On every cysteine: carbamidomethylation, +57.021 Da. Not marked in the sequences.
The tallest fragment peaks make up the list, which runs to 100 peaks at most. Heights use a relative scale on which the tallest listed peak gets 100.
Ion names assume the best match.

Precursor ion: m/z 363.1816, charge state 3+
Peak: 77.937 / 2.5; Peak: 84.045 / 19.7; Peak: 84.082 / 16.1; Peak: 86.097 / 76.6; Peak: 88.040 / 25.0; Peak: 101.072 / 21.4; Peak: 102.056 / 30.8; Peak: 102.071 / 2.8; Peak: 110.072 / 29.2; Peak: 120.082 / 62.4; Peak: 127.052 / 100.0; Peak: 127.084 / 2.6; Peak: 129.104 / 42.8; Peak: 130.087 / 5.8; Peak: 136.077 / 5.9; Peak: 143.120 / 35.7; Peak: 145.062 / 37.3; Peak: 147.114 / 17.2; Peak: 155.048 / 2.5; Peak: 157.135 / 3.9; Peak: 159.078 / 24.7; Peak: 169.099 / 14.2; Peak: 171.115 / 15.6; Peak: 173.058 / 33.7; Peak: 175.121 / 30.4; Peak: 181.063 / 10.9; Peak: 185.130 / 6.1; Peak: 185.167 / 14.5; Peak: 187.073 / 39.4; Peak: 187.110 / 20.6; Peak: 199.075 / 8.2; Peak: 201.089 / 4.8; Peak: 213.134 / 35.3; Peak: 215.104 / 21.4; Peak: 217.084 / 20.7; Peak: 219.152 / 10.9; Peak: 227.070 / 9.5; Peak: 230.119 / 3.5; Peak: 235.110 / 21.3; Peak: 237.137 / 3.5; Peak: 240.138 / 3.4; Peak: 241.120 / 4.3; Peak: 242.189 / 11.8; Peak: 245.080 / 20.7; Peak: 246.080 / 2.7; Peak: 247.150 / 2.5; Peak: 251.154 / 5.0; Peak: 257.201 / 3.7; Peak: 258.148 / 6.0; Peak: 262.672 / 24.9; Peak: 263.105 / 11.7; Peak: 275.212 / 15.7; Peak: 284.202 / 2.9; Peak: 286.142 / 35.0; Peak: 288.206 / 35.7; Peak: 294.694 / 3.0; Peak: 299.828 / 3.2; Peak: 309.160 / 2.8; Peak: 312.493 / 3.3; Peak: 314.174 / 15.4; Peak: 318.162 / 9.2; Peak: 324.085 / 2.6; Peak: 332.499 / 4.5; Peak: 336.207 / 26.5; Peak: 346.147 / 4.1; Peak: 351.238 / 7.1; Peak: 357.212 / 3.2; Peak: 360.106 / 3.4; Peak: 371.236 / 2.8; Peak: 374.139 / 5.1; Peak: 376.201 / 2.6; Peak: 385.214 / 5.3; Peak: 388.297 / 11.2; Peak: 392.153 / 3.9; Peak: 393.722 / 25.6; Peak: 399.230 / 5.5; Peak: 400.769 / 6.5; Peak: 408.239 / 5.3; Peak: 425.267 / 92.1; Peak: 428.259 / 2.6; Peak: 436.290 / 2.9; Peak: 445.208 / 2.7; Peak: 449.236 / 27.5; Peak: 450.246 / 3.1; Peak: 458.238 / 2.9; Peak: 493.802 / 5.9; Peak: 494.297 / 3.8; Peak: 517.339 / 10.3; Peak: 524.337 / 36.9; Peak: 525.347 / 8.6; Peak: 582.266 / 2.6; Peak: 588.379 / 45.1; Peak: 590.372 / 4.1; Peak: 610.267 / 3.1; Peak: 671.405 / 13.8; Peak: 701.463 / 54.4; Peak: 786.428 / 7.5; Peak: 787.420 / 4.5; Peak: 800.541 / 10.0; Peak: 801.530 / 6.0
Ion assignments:
- immonium E-H2O, 84.05
- immonium L/I, 86.10
- immonium D, 88.04
- immonium E, 102.06
- immonium H, 110.07
- immonium F, 120.08
- a2+, 145.06
- b2-H2O+, 155.05
- b2+, 173.06
- y1+, 175.12
- y3++, 213.13
- y4++, 262.67
- y2+, 288.21
- y5++, 336.21
- int(DED), 360.11
- int(EDF-H2O), 374.14
- int(EDF), 392.15
- y6++, 393.72
- y3-NH3+, 408.24
- y3+, 425.27
- y7-H2O++, 449.24
- y7++, 458.24
- y4+, 524.34
- y5+, 671.41
- y6+, 786.43
Candidate: GDEDFVHLR (99%)
Mods: none; Chemical formula: C47H70N14O16; Calculated monoisotopic mass: 1086.5094 Da; Mass error: +12.4 ppm; Matched intensity: 44%; Cleavages seen: 7 of 8; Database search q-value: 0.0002; Source protein: Cystatin-B (CSTB, P04080); Protein positions: 60-68; Neutral mass: 1086.523 Da; Cleavage: one end was not made by the enzyme

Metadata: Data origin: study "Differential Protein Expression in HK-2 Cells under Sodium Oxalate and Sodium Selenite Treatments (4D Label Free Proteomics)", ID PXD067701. The analysed material came from Homo sapiens. Cleavage enzyme: trypsin. MS2 spectra: HCD, acquired on Q Exactive.